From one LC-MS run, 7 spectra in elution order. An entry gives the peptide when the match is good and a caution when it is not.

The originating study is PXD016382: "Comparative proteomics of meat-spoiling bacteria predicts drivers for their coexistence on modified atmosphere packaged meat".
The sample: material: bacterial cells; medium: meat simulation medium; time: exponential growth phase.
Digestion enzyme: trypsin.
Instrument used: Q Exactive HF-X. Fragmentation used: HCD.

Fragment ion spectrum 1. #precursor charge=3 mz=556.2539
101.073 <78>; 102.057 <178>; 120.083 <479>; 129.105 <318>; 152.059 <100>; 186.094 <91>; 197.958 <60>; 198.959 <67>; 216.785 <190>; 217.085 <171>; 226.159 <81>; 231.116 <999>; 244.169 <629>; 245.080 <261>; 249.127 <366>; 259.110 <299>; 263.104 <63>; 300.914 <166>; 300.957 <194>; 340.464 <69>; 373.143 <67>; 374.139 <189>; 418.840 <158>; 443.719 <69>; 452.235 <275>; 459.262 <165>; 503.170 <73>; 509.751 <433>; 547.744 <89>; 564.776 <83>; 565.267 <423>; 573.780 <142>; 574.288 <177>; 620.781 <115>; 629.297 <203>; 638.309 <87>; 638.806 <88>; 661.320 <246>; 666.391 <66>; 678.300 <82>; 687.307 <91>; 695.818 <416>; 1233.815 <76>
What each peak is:
| m/z | ion |
|---|---|
| 101.07 | immonium Q |
| 102.06 | a1 |
| 120.08 | immonium F |
| 129.11 | y1-H2O |
| 217.09 | int. DE-CO |
| 226.16 | y2-H2O |
| 244.17 | y2 |
| 245.08 | int. DE |
| 249.13 | a2 |
| 259.11 | b2-H2O |
| 263.10 | int. FD |
| 373.14 | int. DEQ |
| 374.14 | b3-H2O |
| 443.72 | y8-NH3(2+) |
| 452.24 | y8(2+) |
| 459.26 | y4 |
| 509.75 | y9(2+) |
| 564.78 | y10-H2O(2+) |
| 565.27 | y10-NH3(2+) |
| 573.78 | y10(2+) |
| 574.29 | y5 |
| 629.30 | y11-H2O(2+) |
| 638.31 | y11(2+) |
| 638.81 | y11(2+) 13C |
| 661.32 | y6 |
| 687.31 | y12-NH3(2+) |
| 695.82 | y12(2+) |
Plausible peptides:
* EFDEQN[Deamidated]NKSDSQPK (good, 85%)
* EFDEQNN[Deamidated]KSDSQPK (speculative, 10%)
Too few site-determining ions to place the modification firmly.
Mass error: +16.8 ppm | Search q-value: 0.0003 | Taxon: Carnobacterium divergens

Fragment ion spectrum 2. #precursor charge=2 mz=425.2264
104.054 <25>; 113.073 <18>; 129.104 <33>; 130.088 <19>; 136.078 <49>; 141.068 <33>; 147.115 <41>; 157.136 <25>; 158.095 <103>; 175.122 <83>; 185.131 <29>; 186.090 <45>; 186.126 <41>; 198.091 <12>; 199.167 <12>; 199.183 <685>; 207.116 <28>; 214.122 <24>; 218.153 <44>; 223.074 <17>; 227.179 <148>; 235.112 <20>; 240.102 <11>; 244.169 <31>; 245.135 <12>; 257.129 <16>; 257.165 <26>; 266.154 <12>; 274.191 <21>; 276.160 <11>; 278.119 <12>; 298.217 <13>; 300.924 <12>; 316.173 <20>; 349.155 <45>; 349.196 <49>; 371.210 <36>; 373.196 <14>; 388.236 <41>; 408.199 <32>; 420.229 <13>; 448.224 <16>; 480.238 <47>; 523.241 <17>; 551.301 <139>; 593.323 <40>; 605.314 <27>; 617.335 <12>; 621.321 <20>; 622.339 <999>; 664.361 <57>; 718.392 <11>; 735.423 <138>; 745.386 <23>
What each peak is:
| m/z | ion |
|---|---|
| 104.05 | immonium M |
| 129.10 | y1-H2O |
| 130.09 | y1-NH3 |
| 147.12 | y1 |
| 158.10 | a2 |
| 186.09 | b2 |
| 218.15 | y2 |
| 240.10 | b3-NH3 |
| 257.13 | b3 |
| 349.20 | y3 |
| 480.24 | y4 |
| 593.32 | y5 |
| 664.36 | y6 |
Plausible peptides:
* NAALMMAK (good, 90%)
Mass error: +15.8 ppm | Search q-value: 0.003

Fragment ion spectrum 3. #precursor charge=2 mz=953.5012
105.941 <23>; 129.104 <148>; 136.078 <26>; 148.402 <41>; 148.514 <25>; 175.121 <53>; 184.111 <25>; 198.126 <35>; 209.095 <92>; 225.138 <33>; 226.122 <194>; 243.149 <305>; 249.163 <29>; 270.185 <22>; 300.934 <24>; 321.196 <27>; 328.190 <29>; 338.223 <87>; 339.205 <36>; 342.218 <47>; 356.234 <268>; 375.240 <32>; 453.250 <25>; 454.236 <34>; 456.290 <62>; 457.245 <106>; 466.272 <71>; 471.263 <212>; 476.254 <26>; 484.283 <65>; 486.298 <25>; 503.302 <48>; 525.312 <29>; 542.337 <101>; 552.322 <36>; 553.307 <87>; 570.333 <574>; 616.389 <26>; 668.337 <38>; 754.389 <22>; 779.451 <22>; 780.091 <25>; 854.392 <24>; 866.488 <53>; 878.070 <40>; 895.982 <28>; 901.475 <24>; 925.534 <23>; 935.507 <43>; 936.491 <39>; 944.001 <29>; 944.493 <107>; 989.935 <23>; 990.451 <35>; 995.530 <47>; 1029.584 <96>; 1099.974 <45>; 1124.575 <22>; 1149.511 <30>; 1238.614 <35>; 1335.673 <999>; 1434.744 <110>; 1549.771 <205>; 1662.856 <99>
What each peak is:
| m/z | ion |
|---|---|
| 136.08 | immonium Y |
| 175.12 | y1 |
| 225.14 | b2-H2O |
| 226.12 | b2-NH3 |
| 243.15 | b2 |
| 328.19 | int. IDV |
| 338.22 | b3-H2O |
| 339.21 | b3-NH3 |
| 356.23 | b3 |
| 375.24 | y3 |
| 453.25 | b4-H2O |
| 454.24 | b4-NH3 |
| 456.29 | int. KIDV |
| 471.26 | b4 |
| 503.30 | y4 |
| 542.34 | a5 |
| 552.32 | b5-H2O |
| 553.31 | b5-NH3 |
| 570.33 | b5 |
| 616.39 | y5 |
| 668.34 | y11(2+) |
| 779.45 | y6 |
| 866.49 | y7 |
| 895.98 | y15(2+) |
| 944.00 | prec-H2O(2+) |
| 944.49 | prec-NH3(2+) |
| 995.53 | y8 |
| 1124.58 | y9 |
| 1238.61 | y10 |
| 1335.67 | y11 |
| 1434.74 | y12 |
| 1549.77 | y13 |
| 1662.86 | y14 |
Plausible peptides:
* NKIDVPNEESYIQTVR as its M+1 isotope (firm, 99%)
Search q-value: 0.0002 | Taxon: Carnobacterium divergens

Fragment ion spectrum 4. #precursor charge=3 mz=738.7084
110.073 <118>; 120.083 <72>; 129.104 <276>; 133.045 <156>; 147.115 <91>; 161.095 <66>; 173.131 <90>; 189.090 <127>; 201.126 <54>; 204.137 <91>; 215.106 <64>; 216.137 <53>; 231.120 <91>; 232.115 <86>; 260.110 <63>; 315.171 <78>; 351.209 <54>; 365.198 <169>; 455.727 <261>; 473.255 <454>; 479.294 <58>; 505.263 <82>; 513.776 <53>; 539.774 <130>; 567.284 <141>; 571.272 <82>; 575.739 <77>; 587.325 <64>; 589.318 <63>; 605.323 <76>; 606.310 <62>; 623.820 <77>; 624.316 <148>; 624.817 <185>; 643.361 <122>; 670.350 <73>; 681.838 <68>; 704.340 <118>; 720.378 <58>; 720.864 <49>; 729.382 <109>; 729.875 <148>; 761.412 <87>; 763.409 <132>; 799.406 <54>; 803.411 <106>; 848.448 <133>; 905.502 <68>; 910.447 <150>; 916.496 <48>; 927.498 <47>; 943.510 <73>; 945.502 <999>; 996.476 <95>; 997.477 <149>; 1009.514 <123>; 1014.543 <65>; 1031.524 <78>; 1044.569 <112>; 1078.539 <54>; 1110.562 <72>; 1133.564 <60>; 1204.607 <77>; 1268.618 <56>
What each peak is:
| m/z | ion |
|---|---|
| 129.10 | y1-H2O |
| 133.05 | immonium C(cam) |
| 147.12 | y1 |
| 161.10 | a2 |
| 173.13 | int. VT-CO |
| 189.09 | b2 |
| 201.13 | int. VT |
| 216.14 | int. SK |
| 232.12 | int. VC[Carbamidomethyl]-CO |
| 260.11 | int. VC[Carbamidomethyl] |
| 455.73 | b8(2+) |
| 473.26 | y9(2+) |
| 505.26 | b9(2+) |
| 605.32 | y5 |
| 761.41 | y7 |
| 763.41 | b7 |
| 848.45 | y8 |
| 910.45 | b8 |
| 927.50 | y9-H2O |
| 945.50 | y9 |
| 1009.51 | b9 |
| 1044.57 | y10 |
| 1204.61 | y11 |
| 1268.62 | b11 |
Plausible peptides:
* TSSKPYVM[Oxidation]VC[Carbamidomethyl]VPSGVTEVEK as its M+1 isotope (firm, 99%)
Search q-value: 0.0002 | Taxon: Carnobacterium divergens

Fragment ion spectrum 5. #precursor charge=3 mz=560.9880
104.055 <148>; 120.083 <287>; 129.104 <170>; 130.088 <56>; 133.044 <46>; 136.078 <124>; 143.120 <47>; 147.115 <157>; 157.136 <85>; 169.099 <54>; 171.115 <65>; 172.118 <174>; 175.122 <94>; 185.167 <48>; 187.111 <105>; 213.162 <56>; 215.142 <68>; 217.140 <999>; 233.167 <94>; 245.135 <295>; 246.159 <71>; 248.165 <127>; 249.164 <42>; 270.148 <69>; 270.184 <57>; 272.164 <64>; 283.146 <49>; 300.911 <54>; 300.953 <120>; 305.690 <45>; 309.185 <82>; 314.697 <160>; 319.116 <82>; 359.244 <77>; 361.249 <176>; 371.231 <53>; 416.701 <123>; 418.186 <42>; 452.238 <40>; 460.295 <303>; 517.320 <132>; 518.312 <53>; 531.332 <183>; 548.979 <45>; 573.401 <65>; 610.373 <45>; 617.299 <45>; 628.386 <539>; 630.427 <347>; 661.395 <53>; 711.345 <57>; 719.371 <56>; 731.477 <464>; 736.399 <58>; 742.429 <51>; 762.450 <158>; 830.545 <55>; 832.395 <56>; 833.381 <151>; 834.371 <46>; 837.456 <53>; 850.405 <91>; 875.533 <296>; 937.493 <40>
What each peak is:
| m/z | ion |
|---|---|
| 120.08 | immonium F |
| 129.10 | y1-H2O |
| 130.09 | y1-NH3 |
| 147.12 | y1 |
| 248.17 | y2 |
| 270.18 | int. GLV |
| 272.16 | int. TGL |
| 361.25 | y3 |
| 371.23 | int. VTGL |
| 416.70 | b7-H2O(2+) |
| 573.40 | y5 |
| 617.30 | b5-NH3 |
| 630.43 | y6 |
| 731.48 | y7 |
| 830.55 | y8 |
| 832.40 | b7-H2O |
| 833.38 | b7-NH3 |
| 850.41 | b7 |
Plausible peptides:
* QFKETTDVTGLVLTK as its M+1 isotope (firm, 99%)
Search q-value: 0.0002

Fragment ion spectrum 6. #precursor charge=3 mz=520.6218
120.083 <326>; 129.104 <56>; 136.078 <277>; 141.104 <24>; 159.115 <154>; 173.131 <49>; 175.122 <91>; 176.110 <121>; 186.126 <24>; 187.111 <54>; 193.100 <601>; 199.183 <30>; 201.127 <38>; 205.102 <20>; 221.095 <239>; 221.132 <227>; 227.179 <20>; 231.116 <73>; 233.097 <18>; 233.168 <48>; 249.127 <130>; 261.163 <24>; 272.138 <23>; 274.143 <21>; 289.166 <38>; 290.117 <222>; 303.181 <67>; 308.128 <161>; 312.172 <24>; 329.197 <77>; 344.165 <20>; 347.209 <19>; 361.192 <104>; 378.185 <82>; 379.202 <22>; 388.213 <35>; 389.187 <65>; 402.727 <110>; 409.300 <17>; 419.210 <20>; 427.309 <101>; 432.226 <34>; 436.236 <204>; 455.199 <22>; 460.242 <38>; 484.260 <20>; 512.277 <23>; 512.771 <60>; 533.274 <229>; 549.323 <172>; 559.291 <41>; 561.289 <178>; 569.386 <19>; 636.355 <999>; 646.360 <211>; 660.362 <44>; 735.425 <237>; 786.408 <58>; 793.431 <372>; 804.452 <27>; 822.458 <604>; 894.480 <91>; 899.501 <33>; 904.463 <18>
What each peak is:
| m/z | ion |
|---|---|
| 175.12 | y1 |
| 272.14 | y5-H2O(2+) |
| 312.17 | y3-NH3 |
| 329.20 | y3 |
| 460.24 | y4 |
| 561.29 | y5 |
| 660.36 | y6 |
| 786.41 | b8 |
| 899.50 | b9 |
Plausible peptides:
* EKGVTVGDLVTMPGR as its M+1 isotope (fair, 80%)
* anything else (speculative, 20%)

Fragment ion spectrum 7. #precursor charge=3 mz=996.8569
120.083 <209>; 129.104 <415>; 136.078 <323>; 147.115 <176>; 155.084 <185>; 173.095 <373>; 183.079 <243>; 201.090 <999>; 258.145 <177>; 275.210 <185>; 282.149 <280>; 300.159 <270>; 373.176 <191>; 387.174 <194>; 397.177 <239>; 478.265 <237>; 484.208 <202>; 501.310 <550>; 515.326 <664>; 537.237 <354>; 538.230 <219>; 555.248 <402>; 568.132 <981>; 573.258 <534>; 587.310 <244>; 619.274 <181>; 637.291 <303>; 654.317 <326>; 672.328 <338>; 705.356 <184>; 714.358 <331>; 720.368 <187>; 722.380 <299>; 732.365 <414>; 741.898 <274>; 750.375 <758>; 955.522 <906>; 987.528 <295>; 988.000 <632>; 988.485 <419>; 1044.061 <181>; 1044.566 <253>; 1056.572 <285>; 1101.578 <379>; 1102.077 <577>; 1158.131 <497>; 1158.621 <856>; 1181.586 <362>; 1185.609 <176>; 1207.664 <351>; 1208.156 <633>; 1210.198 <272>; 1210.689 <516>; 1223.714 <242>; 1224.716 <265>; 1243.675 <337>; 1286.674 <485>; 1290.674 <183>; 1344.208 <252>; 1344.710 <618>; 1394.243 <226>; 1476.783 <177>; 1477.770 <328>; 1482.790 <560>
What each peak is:
| m/z | ion |
|---|---|
| 129.10 | y1-H2O |
| 136.08 | immonium Y |
| 147.12 | y1 |
| 173.10 | a2 |
| 183.08 | b2-H2O |
| 201.09 | b2 |
| 275.21 | y2 |
| 282.15 | b3-H2O |
| 300.16 | b3 |
| 373.18 | int. AVDS |
| 397.18 | b4-H2O |
| 478.27 | y8(2+) |
| 484.21 | b5-H2O |
| 501.31 | y4 |
| 555.25 | b6-H2O |
| 573.26 | b6 |
| 654.32 | b7-H2O |
| 672.33 | b7 |
| 741.90 | y13(2+) |
| 955.52 | y8 |
| 987.53 | y17(2+) |
| 1044.06 | y18(2+) |
| 1044.57 | y18(2+) 13C |
| 1056.57 | y9 |
| 1101.58 | y19(2+) |
| 1102.08 | y19(2+) 13C |
| 1185.61 | y10 |
| 1207.66 | y21(2+) |
| 1208.16 | y21(2+) 13C |
| 1286.67 | y11 |
| 1344.21 | y24(2+) |
| 1344.71 | y24(2+) 13C |
| 1482.79 | y13 |
Plausible peptides:
* EAVDSAVIDIAEKYPVTETPVEEPEKK as its M+2 isotope (firm, 99%)
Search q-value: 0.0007 | Taxon: Carnobacterium divergens